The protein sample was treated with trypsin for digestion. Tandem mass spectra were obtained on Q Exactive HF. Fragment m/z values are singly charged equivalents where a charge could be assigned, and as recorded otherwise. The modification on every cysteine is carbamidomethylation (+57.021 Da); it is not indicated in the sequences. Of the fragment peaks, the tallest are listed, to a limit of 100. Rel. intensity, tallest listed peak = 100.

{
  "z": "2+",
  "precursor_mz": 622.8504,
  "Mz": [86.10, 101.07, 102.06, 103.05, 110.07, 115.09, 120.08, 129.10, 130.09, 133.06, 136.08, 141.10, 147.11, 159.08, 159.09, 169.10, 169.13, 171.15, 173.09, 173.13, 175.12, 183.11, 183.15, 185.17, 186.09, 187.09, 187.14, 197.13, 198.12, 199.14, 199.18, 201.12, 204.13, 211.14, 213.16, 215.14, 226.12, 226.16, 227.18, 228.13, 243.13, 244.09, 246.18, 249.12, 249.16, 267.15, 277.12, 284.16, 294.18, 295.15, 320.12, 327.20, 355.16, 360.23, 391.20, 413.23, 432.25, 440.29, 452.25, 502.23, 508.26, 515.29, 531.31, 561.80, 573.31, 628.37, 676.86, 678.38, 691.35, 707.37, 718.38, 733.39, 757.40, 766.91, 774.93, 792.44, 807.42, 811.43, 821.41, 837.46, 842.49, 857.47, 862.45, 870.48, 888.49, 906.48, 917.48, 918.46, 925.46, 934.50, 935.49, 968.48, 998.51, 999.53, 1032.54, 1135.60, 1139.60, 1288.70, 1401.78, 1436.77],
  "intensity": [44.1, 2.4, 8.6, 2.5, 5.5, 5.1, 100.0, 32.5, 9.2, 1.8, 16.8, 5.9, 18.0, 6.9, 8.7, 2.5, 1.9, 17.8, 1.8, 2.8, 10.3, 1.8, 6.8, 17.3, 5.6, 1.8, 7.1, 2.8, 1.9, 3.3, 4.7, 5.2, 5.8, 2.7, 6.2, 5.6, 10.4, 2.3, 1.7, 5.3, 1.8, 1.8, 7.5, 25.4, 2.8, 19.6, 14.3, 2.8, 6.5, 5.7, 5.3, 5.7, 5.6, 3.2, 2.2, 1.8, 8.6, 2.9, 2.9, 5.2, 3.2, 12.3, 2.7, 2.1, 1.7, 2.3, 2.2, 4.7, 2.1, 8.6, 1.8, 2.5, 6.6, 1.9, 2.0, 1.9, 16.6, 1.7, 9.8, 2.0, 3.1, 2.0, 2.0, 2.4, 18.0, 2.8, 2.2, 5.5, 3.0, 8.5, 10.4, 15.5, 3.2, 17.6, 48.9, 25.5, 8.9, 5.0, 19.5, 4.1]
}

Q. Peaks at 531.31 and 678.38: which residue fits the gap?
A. The residue matching the gap of 147.07 is phenylalanine (F), residue mass 147.07.

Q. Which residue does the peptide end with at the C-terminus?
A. Lysine, written K.

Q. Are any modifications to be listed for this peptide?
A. Nope.

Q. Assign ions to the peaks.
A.
  86.10 Imm-L/I
  101.07 Imm-Q
  102.06 Imm-E
  120.08 Imm-F
  129.10 y1-H2O
  130.09 y1-NH3
  147.11 y1
  185.17 a2
  213.16 b2
  355.16 internal-PQE
  432.25 y4
  502.23 internal-PQEF
  508.26 y9-NH3^2
  531.31 y5
  573.31 y10^2
  678.38 y6
  807.42 y7
  870.48 b8
  917.48 y8-H2O
  918.46 y8-NH3
  935.49 y8
  1032.54 y9

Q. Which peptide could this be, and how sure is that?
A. VLPQEFVGLDK (very strong)